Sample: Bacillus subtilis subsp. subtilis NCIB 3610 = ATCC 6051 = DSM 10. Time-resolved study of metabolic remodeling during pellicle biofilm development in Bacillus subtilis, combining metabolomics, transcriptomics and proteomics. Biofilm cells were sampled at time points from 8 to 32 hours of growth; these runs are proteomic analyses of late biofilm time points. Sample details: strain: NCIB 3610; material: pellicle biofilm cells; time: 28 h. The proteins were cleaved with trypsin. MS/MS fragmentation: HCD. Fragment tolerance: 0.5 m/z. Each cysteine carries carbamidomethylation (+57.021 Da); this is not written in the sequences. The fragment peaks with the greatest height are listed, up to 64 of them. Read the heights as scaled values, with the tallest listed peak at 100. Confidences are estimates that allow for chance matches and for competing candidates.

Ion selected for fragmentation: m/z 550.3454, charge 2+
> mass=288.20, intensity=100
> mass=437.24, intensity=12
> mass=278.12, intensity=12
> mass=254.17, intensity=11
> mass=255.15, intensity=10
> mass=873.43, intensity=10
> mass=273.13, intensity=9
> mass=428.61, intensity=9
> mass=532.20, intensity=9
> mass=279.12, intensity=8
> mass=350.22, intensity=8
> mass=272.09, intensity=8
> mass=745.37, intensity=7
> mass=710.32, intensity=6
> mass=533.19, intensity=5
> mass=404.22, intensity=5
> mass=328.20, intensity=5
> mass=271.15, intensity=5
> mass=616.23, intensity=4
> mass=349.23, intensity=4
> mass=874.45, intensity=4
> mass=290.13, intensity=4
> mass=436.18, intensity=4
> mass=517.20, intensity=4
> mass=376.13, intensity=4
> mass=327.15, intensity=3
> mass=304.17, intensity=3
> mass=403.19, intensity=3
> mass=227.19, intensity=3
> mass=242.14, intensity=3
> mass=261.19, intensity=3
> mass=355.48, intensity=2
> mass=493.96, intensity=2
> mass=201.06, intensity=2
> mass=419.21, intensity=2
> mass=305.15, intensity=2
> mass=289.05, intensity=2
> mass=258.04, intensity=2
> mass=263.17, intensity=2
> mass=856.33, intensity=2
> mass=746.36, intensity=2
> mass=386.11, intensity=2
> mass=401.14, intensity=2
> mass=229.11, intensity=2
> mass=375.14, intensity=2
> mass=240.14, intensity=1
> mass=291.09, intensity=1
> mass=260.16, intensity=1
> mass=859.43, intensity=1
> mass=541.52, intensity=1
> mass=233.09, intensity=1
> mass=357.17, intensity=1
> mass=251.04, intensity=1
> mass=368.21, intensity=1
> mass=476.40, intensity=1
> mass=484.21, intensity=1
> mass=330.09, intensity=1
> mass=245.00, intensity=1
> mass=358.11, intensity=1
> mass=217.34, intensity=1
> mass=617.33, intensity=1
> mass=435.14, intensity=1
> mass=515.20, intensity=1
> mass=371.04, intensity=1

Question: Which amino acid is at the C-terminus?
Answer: It is arginine (R).

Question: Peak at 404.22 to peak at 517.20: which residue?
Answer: Spacing 112.98 -> leucine or isoleucine (L/I), residue mass 113.08.

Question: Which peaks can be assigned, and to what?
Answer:
m/z 404.22: y_3 +TKR
m/z 517.20: y_4 +I
m/z 745.37: y_6 +EV
m/z 873.43: y_7 +Q
m/z 437.24: y_7^2
m/z 227.19: b_2 +II
m/z 327.15: a_3
m/z 746.36: y_6 M+1
m/z 874.45: y_7 M+1

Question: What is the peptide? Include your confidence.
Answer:
1) IIQEVITKR (prob. 0.99)

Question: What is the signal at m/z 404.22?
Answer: Ion y_3 is the peak at m/z 404.22: the last 3 residues (TKR), charge 1+.

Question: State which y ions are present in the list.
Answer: y3, y4, y6 and y7.